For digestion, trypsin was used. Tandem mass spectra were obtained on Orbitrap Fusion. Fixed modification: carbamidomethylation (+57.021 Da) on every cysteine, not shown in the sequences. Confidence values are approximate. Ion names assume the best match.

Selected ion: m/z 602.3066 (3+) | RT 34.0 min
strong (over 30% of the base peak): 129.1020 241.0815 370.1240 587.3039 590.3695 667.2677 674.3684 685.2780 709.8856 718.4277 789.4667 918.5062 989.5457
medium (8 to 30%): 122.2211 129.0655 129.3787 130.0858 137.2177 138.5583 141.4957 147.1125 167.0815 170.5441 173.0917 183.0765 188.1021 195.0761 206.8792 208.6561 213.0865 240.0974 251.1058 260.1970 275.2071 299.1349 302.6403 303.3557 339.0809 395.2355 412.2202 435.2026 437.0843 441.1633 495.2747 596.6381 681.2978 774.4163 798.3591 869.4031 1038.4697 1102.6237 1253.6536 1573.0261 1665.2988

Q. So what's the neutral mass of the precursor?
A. Taking the proton mass 1.00728 off the m/z and then multiplying by 3 gives 1803.898 Da.

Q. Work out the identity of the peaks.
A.
- y1, 147.1125
- y2, 275.2071
- y5, 590.3695
- y6, 718.4277
- y7, 789.4667
- y7^2, 395.2355
- y8, 918.5062
- y9, 989.5457
- y9^2, 495.2747
- y10, 1102.6237
- y13^2, 674.3684
- y14^2, 709.8856
- y1-18, 129.1020
- y1-17, 130.0858
- b2-18, 240.0974
- b2-17, 241.0815
- b3-17, 370.1240
- b4-17, 441.1633
- b7-18, 685.2780
- b8-18, 798.3591
- b9-18, 869.4031
- parent-17^3, 596.6381
- int. AG, 129.0655

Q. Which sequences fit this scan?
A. QEEAGSTLAEAQAMLKK
Probability correct: 99%

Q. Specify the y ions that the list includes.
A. y1, y2, y5, y6, y7, y8, y9, y10, y13 and y14.

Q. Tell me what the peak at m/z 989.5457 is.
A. Identity of m/z 989.5457: y9 - the last 9 residues (AEAQAMLKK), charge 1+.